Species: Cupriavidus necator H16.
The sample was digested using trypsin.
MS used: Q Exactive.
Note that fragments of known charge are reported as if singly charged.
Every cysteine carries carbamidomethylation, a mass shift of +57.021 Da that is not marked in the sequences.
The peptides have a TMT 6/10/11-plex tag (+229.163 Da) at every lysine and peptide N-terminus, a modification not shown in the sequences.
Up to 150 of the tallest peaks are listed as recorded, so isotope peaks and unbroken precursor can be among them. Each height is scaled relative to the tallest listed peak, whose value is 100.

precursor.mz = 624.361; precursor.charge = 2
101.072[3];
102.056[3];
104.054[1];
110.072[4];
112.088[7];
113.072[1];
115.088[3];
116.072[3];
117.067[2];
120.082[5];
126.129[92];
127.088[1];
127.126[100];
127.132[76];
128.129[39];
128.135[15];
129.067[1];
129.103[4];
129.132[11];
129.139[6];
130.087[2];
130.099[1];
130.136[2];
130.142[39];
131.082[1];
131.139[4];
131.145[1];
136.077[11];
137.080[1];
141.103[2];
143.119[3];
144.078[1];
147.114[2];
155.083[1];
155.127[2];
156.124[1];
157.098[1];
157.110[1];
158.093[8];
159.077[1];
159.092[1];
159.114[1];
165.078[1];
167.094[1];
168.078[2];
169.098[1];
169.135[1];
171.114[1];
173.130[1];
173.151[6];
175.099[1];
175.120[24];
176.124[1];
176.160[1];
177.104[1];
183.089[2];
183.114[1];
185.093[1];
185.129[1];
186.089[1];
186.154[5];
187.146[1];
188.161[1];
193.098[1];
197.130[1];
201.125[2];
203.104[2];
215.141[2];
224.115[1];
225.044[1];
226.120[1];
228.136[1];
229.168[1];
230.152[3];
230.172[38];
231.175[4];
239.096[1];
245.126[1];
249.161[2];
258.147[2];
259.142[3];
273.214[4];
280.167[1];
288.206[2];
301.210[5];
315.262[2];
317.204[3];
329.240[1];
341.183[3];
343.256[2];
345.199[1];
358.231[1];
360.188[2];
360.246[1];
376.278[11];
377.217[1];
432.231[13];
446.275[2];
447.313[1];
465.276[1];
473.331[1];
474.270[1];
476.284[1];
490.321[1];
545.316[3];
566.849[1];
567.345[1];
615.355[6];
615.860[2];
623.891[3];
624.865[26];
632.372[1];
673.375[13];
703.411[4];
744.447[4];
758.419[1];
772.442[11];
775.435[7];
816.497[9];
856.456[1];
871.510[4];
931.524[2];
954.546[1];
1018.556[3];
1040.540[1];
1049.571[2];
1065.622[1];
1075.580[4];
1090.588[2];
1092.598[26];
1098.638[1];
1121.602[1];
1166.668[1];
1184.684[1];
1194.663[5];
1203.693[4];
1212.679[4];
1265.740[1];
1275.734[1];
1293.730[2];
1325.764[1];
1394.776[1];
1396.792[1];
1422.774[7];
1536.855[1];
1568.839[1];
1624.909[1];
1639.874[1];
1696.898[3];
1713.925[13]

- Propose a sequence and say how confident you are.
  #1 SDIAGVVTTR (99%)

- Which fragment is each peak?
  112.09 = imm. R-NH3, 126.13 = tag reporter, 127.13 = tag reporter, 127.13 = tag reporter, 128.13 = tag reporter, 128.14 = tag reporter, 129.13 = tag reporter, 129.14 = tag reporter, 130.14 = tag reporter, 130.14 = tag reporter, 131.14 = tag reporter, 131.15 = tag reporter, 157.11 = y1-H2O, 158.09 = y1-NH3, 175.12 = y1, 176.12 = y1 13C, 228.14 = int(AGV), 230.17 = intact tag, 231.18 = intact tag 13C, 259.14 = y2-NH3, 317.20 = b1, 360.19 = y3-NH3, 377.22 = y3, 432.23 = b2, 476.28 = y4, 545.32 = b3, 615.36 = prec-H2O^2, 615.86 = prec-H2O^2 13C, 632.37 = y6, 673.38 = b5, 703.41 = y7, 744.45 = a6, 772.44 = b6, 816.50 = y8, 871.51 = b7, 931.52 = y9, 954.55 = b8-H2O

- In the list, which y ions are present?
  y1, y3, y4, y6, y7, y8 and y9.

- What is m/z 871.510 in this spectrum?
  The ion b7 gives the peak at m/z 871.510; it corresponds to the first 7 residues (SDIAGVV), charge 1+.

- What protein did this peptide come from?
  Thymidylate kinase (tmk, Q0KBC0), residues 31 to 40.

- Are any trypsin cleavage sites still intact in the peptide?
  No, none.